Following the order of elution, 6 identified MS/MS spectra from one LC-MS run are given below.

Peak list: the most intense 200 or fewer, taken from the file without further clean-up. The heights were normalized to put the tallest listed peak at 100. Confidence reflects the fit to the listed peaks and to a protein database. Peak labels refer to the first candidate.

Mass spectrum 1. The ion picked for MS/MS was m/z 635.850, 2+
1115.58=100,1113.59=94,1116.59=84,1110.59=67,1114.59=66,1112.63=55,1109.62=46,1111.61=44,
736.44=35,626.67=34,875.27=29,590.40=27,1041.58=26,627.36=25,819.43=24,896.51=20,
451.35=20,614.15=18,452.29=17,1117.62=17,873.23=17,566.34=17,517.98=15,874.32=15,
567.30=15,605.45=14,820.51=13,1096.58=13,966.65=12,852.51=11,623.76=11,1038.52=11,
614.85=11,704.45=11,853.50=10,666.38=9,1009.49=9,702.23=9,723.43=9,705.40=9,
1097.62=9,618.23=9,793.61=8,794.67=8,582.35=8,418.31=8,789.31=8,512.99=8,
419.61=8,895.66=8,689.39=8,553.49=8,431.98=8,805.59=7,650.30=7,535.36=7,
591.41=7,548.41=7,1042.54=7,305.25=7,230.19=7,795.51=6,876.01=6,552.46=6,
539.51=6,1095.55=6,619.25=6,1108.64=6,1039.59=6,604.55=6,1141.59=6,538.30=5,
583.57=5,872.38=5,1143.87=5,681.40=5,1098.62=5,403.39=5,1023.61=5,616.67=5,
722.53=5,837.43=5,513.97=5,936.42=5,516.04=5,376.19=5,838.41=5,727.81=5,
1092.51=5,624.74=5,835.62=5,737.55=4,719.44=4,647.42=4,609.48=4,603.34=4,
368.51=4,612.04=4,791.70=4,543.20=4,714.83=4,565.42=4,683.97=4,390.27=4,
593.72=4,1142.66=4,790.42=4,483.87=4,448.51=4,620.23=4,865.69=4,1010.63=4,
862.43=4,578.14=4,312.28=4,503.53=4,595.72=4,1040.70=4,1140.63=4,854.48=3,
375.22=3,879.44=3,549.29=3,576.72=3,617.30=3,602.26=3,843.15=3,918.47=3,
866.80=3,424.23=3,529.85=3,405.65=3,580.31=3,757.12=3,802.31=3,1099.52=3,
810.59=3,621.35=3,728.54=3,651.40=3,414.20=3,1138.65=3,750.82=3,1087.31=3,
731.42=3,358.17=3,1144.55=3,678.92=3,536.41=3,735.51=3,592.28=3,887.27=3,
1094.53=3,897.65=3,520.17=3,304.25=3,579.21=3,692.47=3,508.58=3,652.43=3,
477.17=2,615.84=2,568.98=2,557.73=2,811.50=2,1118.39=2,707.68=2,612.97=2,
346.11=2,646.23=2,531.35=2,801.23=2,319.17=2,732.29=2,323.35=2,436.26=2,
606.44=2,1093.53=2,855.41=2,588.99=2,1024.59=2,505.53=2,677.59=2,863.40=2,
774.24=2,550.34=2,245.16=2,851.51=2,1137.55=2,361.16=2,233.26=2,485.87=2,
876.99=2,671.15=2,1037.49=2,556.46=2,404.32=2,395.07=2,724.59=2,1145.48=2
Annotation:
375.22: y3 +LSR
705.40: y6 +AVC(+57.02)
819.43: y7 +N
452.29: b1 +(+304.21)-F
566.34: b2 +N
736.44: b4 +AV
896.51: b5 +C(+57.02)
1009.49: b6 +L
1096.58: b7 +S
719.44: b4-NH3
879.44: b5-NH3
538.30: a2
626.67: prec-H2O++
737.55: b4 13C
820.51: y7 13C
897.65: b5 13C
1010.63: b6 13C
1097.62: b7 13C
Peptide: (+304.21)-FNAVC(+57.02)LSR
Conf.: very likely, 90%
PTMs: a TMTpro tag on the N-terminus and carbamidomethylation on C5; Organism: Homo sapiens; Order taken from the database: A3-V4

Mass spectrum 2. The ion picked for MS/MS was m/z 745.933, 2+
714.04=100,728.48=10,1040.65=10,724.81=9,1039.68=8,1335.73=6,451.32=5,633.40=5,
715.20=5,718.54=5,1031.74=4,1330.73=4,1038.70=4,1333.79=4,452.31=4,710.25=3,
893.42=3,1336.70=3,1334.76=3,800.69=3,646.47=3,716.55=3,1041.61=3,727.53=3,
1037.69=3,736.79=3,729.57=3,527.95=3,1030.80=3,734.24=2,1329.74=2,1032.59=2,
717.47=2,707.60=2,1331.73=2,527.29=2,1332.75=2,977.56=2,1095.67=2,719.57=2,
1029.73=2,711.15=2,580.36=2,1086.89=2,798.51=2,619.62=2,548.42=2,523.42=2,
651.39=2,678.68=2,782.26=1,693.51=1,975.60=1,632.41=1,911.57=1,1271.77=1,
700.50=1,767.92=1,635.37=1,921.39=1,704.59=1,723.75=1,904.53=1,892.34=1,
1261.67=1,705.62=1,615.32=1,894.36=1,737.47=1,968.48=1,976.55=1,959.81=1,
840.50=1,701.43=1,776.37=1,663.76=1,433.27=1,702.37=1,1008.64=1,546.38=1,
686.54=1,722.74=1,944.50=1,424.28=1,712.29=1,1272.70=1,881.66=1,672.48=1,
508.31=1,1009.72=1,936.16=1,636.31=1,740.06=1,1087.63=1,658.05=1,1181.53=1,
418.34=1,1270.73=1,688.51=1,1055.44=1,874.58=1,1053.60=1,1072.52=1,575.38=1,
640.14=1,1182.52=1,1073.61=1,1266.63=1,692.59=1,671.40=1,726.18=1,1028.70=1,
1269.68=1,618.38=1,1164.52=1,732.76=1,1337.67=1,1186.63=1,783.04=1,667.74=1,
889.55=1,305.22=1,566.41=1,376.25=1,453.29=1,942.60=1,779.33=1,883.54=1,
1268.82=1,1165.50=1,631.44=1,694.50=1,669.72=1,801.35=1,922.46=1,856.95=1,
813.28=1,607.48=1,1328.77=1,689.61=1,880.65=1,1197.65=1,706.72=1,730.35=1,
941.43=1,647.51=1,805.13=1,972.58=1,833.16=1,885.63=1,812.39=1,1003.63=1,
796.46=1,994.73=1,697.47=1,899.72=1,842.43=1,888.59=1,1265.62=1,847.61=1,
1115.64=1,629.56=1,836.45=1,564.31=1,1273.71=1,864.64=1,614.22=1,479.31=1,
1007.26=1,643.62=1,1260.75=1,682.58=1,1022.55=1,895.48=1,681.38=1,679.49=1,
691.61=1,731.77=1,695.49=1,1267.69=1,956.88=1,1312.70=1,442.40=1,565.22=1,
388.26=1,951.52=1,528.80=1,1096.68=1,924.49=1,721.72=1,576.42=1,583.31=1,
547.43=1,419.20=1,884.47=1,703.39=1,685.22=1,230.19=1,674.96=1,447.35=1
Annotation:
451.32: y1 +K(+304.21)
1039.68: y6
1040.65: b6
633.40: b3-H2O
893.42: b5-H2O
894.36: b5-H2O 13C
1041.61: b6 13C
Peptide: (+304.21)-FAQM(+15.99)LEK(+304.21)
Conf.: very likely, 90%
PTMs: a TMTpro tag on the N-terminus, oxidation on M4 and a TMTpro tag on K7; Organism: Homo sapiens; Order taken from the database: A2-E6

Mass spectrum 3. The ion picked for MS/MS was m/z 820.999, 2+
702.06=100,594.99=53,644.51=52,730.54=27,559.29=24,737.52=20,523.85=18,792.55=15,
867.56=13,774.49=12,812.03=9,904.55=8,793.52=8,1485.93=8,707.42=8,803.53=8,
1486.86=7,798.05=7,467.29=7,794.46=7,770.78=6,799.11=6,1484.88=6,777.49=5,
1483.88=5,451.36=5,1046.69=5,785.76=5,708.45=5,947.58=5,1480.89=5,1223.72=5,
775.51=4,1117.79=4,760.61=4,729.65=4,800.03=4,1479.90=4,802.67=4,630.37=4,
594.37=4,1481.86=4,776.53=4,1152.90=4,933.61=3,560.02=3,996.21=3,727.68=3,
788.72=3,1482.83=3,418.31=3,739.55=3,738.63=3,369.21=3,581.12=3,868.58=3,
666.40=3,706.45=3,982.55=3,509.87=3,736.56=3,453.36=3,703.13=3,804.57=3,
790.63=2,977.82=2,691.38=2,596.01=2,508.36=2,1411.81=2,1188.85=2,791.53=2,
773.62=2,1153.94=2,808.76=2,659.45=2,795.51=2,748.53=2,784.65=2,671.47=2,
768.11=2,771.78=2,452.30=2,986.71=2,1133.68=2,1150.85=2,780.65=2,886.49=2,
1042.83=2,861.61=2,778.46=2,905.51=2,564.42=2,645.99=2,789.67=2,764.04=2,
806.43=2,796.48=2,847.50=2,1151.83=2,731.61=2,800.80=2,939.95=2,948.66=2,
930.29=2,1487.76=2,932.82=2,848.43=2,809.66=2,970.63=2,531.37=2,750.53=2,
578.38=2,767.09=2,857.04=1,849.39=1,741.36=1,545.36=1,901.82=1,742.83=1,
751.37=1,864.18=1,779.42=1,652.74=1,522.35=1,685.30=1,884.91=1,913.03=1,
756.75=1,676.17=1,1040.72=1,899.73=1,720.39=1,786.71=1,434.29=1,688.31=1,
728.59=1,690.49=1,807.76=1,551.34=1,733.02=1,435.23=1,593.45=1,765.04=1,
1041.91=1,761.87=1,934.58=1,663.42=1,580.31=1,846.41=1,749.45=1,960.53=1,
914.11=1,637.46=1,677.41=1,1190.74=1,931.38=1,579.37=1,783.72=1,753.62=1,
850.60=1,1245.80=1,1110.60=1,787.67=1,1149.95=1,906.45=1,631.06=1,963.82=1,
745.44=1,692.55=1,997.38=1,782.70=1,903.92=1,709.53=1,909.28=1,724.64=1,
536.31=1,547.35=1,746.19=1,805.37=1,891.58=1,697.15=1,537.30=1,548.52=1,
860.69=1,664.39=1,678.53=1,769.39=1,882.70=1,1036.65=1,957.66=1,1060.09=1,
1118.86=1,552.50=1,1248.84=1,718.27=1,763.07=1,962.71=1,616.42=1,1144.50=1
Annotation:
451.36: y1 +K(+304.21)
508.36: y2 +G
671.47: y3 +Y
867.56: y5 +PV
982.55: y6 +D
1223.72: y8 +LQ
418.31: b1 +(+304.21)-I
659.45: b3 +LQ
774.49: b4 +D
1133.68: b7 +PVY
812.03: prec-H2O++
775.51: b4 13C
868.58: y5 13C
Peptide: (+304.21)-ILQDPVYGK(+304.21)
Conf.: very likely, 90%
PTMs: a TMTpro tag on the N-terminus and a TMTpro tag on K9; Organism: Homo sapiens; Order taken from the database: L2-Q3, P5-V6

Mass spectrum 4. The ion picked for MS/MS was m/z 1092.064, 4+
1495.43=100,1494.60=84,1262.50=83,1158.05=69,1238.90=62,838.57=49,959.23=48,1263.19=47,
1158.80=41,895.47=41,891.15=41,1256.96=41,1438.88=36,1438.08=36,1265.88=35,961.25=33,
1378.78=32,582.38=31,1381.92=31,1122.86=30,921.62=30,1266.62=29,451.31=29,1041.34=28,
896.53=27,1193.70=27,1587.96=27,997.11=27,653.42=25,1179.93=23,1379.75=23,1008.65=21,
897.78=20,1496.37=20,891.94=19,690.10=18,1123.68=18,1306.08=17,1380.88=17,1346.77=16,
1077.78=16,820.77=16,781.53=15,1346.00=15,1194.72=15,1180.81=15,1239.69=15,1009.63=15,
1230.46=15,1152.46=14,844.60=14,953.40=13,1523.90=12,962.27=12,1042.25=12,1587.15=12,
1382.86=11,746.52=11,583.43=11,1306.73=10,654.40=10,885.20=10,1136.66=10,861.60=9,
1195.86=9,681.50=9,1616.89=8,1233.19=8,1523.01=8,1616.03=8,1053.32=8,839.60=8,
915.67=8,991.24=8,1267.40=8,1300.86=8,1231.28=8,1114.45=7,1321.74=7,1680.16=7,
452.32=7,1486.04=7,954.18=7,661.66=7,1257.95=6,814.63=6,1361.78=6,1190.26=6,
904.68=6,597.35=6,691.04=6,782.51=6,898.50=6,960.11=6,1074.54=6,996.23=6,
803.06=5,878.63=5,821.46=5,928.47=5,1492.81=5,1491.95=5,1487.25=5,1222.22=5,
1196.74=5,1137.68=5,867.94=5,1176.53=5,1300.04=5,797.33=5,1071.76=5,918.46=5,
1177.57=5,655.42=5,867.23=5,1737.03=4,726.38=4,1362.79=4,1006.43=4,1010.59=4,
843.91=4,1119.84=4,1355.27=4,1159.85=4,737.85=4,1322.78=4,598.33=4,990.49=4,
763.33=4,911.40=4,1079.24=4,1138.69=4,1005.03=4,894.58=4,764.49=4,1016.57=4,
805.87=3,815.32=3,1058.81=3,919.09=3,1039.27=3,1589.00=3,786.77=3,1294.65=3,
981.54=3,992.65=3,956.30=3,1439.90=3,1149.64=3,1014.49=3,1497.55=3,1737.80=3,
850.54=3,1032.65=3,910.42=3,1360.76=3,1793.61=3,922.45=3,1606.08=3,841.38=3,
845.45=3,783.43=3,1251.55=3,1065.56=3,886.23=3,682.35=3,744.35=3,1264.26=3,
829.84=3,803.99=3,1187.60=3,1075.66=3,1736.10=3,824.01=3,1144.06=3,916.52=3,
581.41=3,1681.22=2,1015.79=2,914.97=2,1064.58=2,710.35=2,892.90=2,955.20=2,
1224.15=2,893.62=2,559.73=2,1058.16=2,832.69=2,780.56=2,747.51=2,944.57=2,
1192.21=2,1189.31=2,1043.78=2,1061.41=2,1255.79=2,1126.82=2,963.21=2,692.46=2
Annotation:
451.31: y1 +K(+304.21)
582.38: y2 +M
653.42: y3 +A
781.53: y4 +Q
895.47: y5 +N
1008.65: y6 +L
1136.66: y7 +Q
1193.70: y8 +G
1321.74: y9 +Q
1378.78: y10 +G
690.10: y10++
746.52: y11++ +I
838.57: y13++ +AL
1126.82: b8
961.25: b15++
1041.34: b16++ +C(+57.02)
1122.86: b17++ +Y
1179.93: b18++ +N
1230.46: b19++ +T
1265.88: b20++ +A
1346.00: b21++ +C(+57.02)
1438.08: b23++ +AL
1494.60: b24++ +I
1523.01: b25++ +G
1587.15: b26++ +Q
1587.96: y12-NH3
1523.90: b12-H2O
452.32: y1 13C
583.43: y2 13C
654.40: y3 13C
782.51: y4 13C
896.53: y5 13C
1009.63: y6 13C
1137.68: y7 13C
1194.72: y8 13C
1322.78: y9 13C
1379.75: y10 13C
1589.00: y12-NH3 13C
Peptide: (+304.21)-VVPENLGLQEGTHELC(+57.02)YNTAC(+57.02)ALIGQGQLNQAMK(+304.21)
Conf.: near certain, 99%
PTMs: a TMTpro tag on the N-terminus, carbamidomethylation on C16, carbamidomethylation on C21 and a TMTpro tag on K34; Organism: Homo sapiens; Order taken from the database: V1-L8, Q9-L15, A22-L23

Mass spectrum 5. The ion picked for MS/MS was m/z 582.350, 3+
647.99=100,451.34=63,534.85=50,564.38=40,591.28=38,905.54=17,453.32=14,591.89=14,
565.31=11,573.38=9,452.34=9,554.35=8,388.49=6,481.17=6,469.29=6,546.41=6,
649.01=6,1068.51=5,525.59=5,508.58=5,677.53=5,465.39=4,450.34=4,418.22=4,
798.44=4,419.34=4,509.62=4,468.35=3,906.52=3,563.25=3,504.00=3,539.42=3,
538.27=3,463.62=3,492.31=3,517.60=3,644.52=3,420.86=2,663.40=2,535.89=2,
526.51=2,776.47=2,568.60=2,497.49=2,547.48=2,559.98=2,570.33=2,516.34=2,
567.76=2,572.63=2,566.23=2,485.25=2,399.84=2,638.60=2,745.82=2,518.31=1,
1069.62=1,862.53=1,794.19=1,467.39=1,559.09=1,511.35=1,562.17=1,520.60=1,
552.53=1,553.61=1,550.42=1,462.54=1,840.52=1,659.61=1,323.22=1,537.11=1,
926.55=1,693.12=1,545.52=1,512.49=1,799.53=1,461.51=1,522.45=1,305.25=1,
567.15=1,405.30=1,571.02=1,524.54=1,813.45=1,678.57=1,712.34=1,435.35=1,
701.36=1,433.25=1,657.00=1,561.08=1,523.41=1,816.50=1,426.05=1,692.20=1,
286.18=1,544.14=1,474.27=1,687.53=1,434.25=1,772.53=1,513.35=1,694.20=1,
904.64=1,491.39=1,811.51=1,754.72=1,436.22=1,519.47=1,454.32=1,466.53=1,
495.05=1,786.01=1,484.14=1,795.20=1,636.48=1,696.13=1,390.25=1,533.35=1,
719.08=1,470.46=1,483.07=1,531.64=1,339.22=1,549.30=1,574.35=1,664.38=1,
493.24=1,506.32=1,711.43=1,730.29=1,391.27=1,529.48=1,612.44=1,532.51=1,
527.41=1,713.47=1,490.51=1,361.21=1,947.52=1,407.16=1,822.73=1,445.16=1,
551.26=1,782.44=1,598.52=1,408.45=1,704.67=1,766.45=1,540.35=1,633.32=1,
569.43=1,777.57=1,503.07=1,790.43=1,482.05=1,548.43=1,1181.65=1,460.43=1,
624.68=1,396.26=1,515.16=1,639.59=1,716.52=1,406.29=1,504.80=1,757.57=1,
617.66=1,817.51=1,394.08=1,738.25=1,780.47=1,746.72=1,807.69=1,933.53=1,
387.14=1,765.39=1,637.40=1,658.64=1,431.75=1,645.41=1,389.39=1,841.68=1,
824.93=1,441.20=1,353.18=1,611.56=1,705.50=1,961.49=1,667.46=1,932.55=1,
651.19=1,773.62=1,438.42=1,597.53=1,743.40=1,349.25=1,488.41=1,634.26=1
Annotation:
451.34: y1 +K(+304.21)
420.86: y4++ +YLL
663.40: b4
905.54: b6 +IE
453.32: b6++
1068.51: b7 +Y
534.85: b7++
647.99: b9++ +LL
564.38: y2 or b3
591.28: b8++ or y7++
452.34: y1 13C
664.38: b4 13C
906.52: b6 13C
1069.62: b7 13C
Peptide: (+304.21)-SGDVIEYLLK(+304.21)
Conf.: near certain, 99%
PTMs: a TMTpro tag on the N-terminus and a TMTpro tag on K10; Organism: Homo sapiens; Order taken from the database: S1-V4, I5-E6

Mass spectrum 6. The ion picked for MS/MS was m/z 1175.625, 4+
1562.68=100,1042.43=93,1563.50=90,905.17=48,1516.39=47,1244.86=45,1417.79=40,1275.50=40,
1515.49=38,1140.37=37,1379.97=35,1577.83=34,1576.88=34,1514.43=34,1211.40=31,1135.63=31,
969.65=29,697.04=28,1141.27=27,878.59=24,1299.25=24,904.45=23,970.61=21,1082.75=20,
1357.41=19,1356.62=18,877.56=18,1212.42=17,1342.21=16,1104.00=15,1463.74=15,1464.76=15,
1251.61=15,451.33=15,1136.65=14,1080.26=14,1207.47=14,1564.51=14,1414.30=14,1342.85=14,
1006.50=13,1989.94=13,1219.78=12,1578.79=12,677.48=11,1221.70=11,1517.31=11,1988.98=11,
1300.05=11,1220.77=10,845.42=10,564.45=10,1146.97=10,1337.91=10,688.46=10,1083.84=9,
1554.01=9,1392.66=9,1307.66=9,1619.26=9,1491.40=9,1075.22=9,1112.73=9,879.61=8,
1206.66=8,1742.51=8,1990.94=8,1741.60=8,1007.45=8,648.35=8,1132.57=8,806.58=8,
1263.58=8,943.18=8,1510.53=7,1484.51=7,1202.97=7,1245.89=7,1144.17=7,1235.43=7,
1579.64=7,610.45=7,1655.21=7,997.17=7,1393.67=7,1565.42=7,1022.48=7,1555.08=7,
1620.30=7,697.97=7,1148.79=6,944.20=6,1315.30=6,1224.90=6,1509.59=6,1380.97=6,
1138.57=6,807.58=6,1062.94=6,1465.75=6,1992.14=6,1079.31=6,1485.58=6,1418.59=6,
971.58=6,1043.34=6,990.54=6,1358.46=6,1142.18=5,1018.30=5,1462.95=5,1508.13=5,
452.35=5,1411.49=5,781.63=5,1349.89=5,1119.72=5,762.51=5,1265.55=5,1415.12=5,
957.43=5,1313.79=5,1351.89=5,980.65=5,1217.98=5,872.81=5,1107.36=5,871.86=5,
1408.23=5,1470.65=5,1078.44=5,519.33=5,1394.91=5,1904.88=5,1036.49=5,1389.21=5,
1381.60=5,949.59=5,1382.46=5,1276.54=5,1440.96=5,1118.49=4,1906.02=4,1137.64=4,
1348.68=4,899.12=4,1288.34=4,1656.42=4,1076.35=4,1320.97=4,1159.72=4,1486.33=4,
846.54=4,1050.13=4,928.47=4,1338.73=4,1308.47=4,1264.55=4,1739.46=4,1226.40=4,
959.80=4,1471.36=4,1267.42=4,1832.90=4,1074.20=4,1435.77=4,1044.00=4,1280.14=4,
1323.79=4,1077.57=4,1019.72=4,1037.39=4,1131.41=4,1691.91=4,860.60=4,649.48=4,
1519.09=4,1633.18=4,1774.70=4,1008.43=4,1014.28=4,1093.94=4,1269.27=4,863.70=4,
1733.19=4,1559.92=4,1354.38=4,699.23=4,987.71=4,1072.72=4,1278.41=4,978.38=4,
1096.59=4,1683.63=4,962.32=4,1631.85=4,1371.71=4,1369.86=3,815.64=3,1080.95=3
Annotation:
451.33: y1 +K(+304.21)
564.45: y2 +L
677.48: y3 +L
806.58: y4 +E
969.65: y5 +Y
1082.75: y6 +L
1219.78: y7 +H
1140.37: y17++
1356.62: y18++ +K(+304.21)
1562.68: y22++
1619.26: y23++ +L
1275.50: y28+++
519.33: b2 +(+304.21)-TL
648.35: b3 +E
762.51: b4 +N
877.56: b5 +D
1006.50: b6 +E
1135.63: b7 +E
1263.58: b8 +Q
1392.66: b9 +E
697.04: b9++
1463.74: b10 +A
1576.88: b11 +L
1988.98: b15
1211.40: b16++ +K(+304.21)
452.35: y1 13C
649.48: b3 13C
970.61: y5 13C
1007.45: b6 13C
1083.84: y6 13C
1136.65: b7 13C
1220.77: y7 13C
1264.55: b8 13C
1393.67: b9 13C
1464.76: b10 13C
1577.83: b11 13C
1989.94: b15 13C
Peptide: (+304.21)-TLENDEEQEALPSLDK(+304.21)PGWYSQGNAVHLYELLK(+304.21)
Conf.: near certain, 99%
PTMs: a TMTpro tag on the N-terminus, a TMTpro tag on K16 and a TMTpro tag on K33; Organism: Homo sapiens; Order taken from the database: T1-L2, P12-D15, P17-V26

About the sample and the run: Biological source: Homo sapiens. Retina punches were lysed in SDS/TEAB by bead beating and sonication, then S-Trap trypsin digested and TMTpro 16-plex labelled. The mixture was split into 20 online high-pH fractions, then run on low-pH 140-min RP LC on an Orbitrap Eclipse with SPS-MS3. Conditions of this sample: material: retina (macular punch inferior to fovea); mixed in multiplex: post-mortem interval 12 h and 18 h, 7 donors; fraction: high pH fraction 30% acetonitrile. Proteolysis was carried out with trypsin. The instrument in this experiment was Orbitrap Eclipse; ions were fragmented by CID. Fragment masses are of low resolution, good to about 0.5 m/z.